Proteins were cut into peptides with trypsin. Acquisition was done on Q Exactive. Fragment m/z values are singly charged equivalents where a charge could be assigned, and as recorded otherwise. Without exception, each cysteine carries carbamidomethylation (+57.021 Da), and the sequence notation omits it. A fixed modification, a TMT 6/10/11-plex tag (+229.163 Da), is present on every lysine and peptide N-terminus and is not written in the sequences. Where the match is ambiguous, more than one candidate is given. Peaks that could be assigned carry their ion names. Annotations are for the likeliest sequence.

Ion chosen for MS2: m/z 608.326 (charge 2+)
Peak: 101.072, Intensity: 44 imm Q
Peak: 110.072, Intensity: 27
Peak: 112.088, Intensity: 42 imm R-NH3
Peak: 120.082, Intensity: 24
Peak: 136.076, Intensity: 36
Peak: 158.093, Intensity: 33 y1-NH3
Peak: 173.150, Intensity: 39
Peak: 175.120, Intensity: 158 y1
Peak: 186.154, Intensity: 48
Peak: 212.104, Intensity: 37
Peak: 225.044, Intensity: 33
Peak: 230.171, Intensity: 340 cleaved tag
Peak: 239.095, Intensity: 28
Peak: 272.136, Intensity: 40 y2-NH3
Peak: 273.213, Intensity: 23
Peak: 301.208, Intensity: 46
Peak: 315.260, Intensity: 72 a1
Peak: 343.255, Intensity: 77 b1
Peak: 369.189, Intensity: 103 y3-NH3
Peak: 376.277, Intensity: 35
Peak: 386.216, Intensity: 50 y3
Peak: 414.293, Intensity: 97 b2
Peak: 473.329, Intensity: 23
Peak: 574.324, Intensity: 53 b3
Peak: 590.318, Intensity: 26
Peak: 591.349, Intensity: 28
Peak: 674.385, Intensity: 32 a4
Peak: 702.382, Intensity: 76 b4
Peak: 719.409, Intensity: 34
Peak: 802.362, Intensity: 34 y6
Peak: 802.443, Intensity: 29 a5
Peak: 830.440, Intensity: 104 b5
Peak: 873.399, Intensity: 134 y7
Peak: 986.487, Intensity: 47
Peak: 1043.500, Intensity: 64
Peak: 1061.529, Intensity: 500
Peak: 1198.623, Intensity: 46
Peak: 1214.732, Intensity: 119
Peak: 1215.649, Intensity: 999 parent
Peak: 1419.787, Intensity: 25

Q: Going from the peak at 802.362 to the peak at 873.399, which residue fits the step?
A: Spacing 71.037 -> alanine (A), residue mass 71.037.

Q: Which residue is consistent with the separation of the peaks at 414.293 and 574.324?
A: The match is cysteine (C) with carbamidomethylation: gap 160.031, residue mass 160.031.

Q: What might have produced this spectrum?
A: IACQQPNR (99%)

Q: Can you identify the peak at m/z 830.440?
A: m/z 830.440 is labelled b5, which refers to the first 5 residues (IACQQ), charge 1+.

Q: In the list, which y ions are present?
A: y1, y3, y6 and y7.